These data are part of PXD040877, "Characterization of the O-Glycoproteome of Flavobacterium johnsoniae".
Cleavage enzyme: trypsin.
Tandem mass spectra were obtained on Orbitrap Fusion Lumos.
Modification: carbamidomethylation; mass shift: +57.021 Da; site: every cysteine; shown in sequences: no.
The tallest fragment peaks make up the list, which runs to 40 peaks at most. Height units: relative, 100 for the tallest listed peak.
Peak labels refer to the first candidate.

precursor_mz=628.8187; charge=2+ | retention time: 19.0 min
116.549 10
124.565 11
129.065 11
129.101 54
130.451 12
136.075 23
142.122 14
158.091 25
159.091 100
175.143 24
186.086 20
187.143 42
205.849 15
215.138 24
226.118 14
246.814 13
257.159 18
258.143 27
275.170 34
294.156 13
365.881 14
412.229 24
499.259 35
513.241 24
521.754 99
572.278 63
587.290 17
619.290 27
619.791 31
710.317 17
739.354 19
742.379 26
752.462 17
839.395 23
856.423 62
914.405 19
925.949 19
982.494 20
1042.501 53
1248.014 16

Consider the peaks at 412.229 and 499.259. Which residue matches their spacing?
gap=87.030; residue=serine (S); residue mass=87.032

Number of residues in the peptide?
10 residues in total.

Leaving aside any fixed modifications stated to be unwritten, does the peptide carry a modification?
Negative.

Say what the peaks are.
- 275.17: y2 +QK
- 412.23: y3 +H
- 499.26: y4 +S
- 742.38: y6 +DK
- 856.42: y7 +N
- 1042.50: y8 +W
- 521.75: y8++
- 572.28: y9++ +T
- 215.14: b2 +LT
- 129.10: y1-H2O
- 257.16: y2-H2O
- 258.14: y2-NH3
- 839.40: y7-NH3
- 513.24: y8-NH3++
- 187.14: a2
- 159.09: W immonium

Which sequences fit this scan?
LTWNDKSHQK
Certainty: 99%

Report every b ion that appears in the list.
b2.

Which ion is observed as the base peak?
At m/z 159.091 the ion is W immonium, which denotes the immonium ion of tryptophan.

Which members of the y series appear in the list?
y2, y3, y4, y6, y7, y8 and y9.